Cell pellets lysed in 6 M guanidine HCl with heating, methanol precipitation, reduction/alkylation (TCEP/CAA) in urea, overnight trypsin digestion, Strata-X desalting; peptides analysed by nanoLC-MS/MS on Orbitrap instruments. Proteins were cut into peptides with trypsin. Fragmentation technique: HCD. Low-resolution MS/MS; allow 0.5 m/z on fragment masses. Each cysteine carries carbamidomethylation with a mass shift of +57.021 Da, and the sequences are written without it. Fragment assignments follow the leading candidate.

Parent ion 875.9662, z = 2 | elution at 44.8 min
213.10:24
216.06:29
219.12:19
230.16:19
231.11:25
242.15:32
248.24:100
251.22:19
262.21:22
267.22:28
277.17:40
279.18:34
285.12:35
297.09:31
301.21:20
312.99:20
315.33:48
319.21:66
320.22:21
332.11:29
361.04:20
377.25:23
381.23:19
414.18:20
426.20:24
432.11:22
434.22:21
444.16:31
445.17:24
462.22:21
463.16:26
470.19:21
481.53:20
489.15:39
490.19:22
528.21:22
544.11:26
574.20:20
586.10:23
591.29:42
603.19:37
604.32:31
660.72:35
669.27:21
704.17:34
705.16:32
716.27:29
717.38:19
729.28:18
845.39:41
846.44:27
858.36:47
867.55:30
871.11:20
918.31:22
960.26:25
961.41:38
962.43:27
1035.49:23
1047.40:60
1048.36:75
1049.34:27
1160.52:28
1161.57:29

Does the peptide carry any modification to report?
None.

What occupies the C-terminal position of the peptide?
Lysine, K.

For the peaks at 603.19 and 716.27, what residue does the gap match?
The difference is 113.08, which corresponds to leucine or isoleucine (L/I), residue mass 113.08.

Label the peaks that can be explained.
248.24	y2 +TK
319.21	y3 +A
432.11	y4 +L
489.15	y5 +G
603.19	y6 +N
716.27	y7 +I
845.39	y8 +E
960.26	y9 +D
1047.40	y10 +S
1160.52	y11 +I
216.06	b2 +KS
315.33	b3 +V
462.22	b4 +F
591.29	b5 +E
704.17	b6 +I
1035.49	b9 +SDE
230.16	y2-18
231.11	y2-17
301.21	y3-18
297.09	b3-18
444.16	b4-18
574.20	b5-17
434.22	a4
414.18	y4-18 or y8-18(2+)
846.44	y8+i

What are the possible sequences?
KSVFEISDEINGLATK, secure

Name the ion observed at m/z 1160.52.
The ion y11 gives the peak at m/z 1160.52; it corresponds to the last 11 residues (ISDEINGLATK), charge 1+.

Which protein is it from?
Dihydrolipoyllysine-residue acetyltransferase component of pyruvate dehydrogenase complex (pdhC, P21883), residues 327 to 342.

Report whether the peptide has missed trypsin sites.
1 (after K1).